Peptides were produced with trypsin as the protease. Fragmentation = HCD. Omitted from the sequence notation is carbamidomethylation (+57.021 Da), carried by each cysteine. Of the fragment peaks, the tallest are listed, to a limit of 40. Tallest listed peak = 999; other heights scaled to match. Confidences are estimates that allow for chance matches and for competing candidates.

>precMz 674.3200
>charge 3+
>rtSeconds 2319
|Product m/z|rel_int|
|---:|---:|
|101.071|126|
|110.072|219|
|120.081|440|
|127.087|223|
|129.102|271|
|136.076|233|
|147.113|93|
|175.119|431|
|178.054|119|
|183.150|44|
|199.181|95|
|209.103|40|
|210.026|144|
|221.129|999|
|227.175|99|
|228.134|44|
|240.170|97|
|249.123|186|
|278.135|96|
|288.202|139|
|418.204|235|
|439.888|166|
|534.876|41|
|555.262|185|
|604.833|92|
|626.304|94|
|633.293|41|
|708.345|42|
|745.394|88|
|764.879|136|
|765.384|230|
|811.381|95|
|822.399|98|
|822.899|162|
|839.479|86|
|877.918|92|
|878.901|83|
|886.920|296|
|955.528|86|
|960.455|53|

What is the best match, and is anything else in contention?
TFEDITRAFEGQAHGADR, probability 0.99

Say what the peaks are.
101.07,immonium Q
110.07,immonium H
120.08,immonium F
175.12,y1
209.10,AH internal
221.13,a2
249.12,b2
278.14,y5²⁺
418.20,y4
555.26,y5
626.30,y6
708.35,y13²⁺
764.88,y14²⁺
765.38,y14²⁺ M+1
811.38,y8
822.40,y15²⁺
822.90,y15²⁺ M+1
877.92,y16-H2O²⁺
886.92,y16²⁺
960.46,y17²⁺

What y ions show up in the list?
y1, y4, y5, y6, y8, y13, y14, y15, y16 and y17.

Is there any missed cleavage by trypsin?
1; cleavage was missed after R7.

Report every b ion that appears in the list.
b2.

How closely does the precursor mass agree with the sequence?
The theoretical m/z is 674.3206, which gives an error of -0.8 ppm.